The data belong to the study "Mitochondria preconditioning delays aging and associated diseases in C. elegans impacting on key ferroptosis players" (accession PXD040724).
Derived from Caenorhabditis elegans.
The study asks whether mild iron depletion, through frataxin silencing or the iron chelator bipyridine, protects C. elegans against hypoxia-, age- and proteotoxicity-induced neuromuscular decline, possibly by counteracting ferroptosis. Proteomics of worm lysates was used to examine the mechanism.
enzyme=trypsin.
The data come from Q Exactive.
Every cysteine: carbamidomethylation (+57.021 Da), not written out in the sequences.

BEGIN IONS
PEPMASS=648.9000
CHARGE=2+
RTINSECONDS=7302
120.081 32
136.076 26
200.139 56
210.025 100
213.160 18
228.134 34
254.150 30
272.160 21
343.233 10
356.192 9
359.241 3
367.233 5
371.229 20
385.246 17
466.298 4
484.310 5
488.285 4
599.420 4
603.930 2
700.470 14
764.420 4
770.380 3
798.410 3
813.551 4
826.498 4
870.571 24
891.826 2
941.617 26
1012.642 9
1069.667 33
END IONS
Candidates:
#1 NLGAAGLTIVIVR, 0.99
PTMs: none; Chemical formula: C58H105N17O16; Calculated monoisotopic mass: 1295.7925 Da; Precursor error: -5.5 ppm; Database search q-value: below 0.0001; Source protein: Probable phosphoserine aminotransferase (F26H9.5, P91856); Location: 200-212; Order taken from the database: N1-L2, I9-R13
Explained peaks: {"599.420": "y5", "700.470": "y6 +T", "813.551": "y7 +L", "870.571": "y8 +G", "941.617": "y9 +A", "1012.642": "y10 +A", "1069.667": "y11 +G", "228.134": "b2 +NL", "356.192": "b4 +GA", "200.139": "a2", "213.160": "int. IV", "254.150": "int. GLT-H2O", "272.160": "int. GLT", "385.246": "int. GLTI"}